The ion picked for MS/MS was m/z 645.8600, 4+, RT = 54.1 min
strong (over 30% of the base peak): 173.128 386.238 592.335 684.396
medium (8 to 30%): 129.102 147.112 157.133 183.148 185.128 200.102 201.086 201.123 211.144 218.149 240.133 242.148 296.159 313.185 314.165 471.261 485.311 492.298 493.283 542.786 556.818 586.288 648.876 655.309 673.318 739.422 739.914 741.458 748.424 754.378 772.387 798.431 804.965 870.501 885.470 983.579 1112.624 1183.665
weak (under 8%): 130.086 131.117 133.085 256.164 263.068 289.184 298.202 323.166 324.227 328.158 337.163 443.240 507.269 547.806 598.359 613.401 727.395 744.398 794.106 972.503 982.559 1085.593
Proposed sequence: SLPLLM(ox)DSVIQALAELEQKVPAAK, 0.90
Chemical formula: C115H198N28O36S | Precursor error: -5.2 ppm | Matched intensity: 80% | Bond coverage: 16 of 23 | From protein: N-acetylmuramoyl-L-alanine amidase (PGLYRP2, Q96PD5) | Position in protein: 22-45 | Neutral mass: 2579.411 Da
Assignments: 129.102 [y1-H2O], 130.086 [y1-NH3], 147.112 [y1], 157.133 [int AL-CO], 173.128 [a2], 183.148 [int LP-CO], 185.128 [int AL], 200.102 [int QA], 201.086 [int AE], 201.123 [b2], 211.144 [int LP], 218.149 [y2], 240.133 [int PAA], 242.148 [int IQ], 256.164 [int ALA], 263.068 [int M(ox)D], 289.184 [y3], 313.185 [int IQA], 324.227 [int LPL], 386.238 [y4], 471.261 [int PLLM(ox)], 485.311 [y5], 492.298 [y9^2], 547.806 [y10-H2O^2], 556.818 [y10^2], 586.288 [int PLLM(ox)D], 592.335 [y11^2], 613.401 [y6], 648.876 [y12^2], 673.318 [int PLLM(ox)DS], 684.396 [y13^2], 739.422 [y14-H2O^2], 739.914 [y14-NH3^2], 741.458 [y7], 748.424 [y14^2], 794.106 [y22^3], 804.965 [y15^2], 870.501 [y8], 972.503 [b9], 983.579 [y9], 1085.593 [b10], 1112.624 [y10], 1183.665 [y11]

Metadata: The sample was prepared from Homo sapiens. Urine ultrafiltration separating proteins (retentate, digested) from endogenous peptides (filtrate); each fractionated into pooled fractions (3-5, 6, 7-9); LC-MS/MS on Q Exactive, duplicate injections. Sample conditions: material: urine; clinical group: healthy; extract: protein fraction (ultrafiltration retentate, digested); fraction: fraction 6; method: LC-MS/MS, Q Exactive. The technique used to fragment the peptides was HCD.